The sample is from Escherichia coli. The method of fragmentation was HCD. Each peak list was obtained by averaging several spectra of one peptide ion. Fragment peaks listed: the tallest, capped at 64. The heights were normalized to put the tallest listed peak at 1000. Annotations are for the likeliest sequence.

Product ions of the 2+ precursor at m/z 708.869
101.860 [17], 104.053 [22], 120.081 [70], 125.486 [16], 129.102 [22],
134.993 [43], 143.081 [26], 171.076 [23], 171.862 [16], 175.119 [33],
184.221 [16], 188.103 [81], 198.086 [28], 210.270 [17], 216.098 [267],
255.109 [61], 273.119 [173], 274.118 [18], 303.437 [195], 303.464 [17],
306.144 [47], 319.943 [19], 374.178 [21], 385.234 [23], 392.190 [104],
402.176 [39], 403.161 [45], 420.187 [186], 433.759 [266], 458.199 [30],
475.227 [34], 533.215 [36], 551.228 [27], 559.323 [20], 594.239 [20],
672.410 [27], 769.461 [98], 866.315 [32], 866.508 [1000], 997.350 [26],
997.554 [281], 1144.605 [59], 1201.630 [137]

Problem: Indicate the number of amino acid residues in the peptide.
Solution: Length: 13 residues.

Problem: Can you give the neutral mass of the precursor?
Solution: Using (m/z − 1.00728) × 2, the mass is 1415.723 Da.

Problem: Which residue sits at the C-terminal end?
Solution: It is arginine (R).

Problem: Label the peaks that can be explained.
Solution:
104.053 → M immonium
120.081 → F immonium
143.081 → int(AA)
175.119 → y1
188.103 → a2
198.086 → b2-H2O
216.098 → b2
255.109 → b3-H2O
273.119 → b3
274.118 → b3 M+1
306.144 → int(TGF)
385.234 → y7²⁺
392.190 → a4
402.176 → b4-H2O
403.161 → b4-NH3
420.187 → b4
433.759 → y8²⁺
533.215 → b5-H2O
551.228 → b5
559.323 → y5
672.410 → y6
769.461 → y7
866.508 → y8
997.554 → y9
1144.605 → y10
1201.630 → y11

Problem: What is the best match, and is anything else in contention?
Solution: NTGFMPPLAAIER [firm]

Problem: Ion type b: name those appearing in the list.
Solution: b2, b3, b4 and b5.

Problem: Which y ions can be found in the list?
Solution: y1, y5, y6, y7, y8, y9, y10 and y11.

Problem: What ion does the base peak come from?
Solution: The peak at m/z 866.508 is the ion y8, which here means the last 8 residues (PPLAAIER), charge 1+.

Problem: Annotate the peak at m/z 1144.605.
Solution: You are looking at y10 at m/z 1144.605, which corresponds to the last 10 residues (FMPPLAAIER), charge 1+.